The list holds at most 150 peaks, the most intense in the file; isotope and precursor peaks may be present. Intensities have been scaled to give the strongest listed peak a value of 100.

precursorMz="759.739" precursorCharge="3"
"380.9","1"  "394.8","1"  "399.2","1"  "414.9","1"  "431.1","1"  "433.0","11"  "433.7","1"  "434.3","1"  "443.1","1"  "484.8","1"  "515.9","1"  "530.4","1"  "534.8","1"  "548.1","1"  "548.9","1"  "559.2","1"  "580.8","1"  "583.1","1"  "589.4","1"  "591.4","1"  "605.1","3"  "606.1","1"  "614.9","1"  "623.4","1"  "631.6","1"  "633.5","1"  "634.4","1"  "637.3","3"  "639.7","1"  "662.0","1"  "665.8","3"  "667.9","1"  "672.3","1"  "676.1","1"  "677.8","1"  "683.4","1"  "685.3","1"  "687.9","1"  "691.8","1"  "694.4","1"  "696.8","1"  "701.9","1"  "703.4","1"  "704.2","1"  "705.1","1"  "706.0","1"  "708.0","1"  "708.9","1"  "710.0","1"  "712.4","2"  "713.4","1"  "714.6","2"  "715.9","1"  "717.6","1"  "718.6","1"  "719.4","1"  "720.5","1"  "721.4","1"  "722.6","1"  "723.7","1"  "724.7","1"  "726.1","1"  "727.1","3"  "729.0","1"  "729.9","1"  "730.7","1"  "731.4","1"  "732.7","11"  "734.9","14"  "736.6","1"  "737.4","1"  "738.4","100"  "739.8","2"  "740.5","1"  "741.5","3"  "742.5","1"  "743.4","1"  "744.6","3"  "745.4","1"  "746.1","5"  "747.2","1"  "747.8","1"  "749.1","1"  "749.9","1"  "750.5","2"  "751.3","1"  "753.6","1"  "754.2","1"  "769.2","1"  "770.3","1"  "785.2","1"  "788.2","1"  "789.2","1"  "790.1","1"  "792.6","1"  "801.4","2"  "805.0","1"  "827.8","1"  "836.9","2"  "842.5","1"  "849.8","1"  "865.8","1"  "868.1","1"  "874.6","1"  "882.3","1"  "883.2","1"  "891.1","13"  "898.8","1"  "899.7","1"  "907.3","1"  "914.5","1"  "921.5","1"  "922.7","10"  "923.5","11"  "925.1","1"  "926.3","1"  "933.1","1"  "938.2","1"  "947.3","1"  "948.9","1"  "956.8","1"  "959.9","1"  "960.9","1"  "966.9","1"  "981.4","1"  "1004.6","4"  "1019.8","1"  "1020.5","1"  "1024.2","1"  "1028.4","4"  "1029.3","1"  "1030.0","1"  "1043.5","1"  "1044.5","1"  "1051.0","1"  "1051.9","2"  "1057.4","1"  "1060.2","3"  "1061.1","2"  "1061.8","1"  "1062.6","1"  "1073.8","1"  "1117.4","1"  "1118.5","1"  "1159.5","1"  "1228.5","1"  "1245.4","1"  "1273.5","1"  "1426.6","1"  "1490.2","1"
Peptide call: [+229.1629]-SNK[+229.1629]PM[+15.9949]QLGGTIAGDSGNR
Estimated probability: 99%
Formula: C88[13C]8H163N27[15N]2O32S
Monoisotopic mass: 2276.1949 Da
Bonds covered: 6 of 17
Order not shown by the fragments: S1-L7, G9-T10, G13-D14, S15-R18
Fragment ions:
- y4, 433.0
- y6, 605.1
- b7²⁺, 637.3
- b8²⁺, 665.8
- b10²⁺, 744.6
- b11²⁺, 801.4
- b12²⁺, 836.9
- b14²⁺, 923.5
- y6 iso1, 606.1

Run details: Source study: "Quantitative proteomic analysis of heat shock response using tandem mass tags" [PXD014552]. Sample species: Saccharomyces cerevisiae. Recorded for this sample: run type: fraction series; method: TMT 2-plex, multinotch SPS-MS3, Orbitrap Fusion; fraction: fraction 1. Fragments were measured at unit resolution, so match them within 0.5 m/z.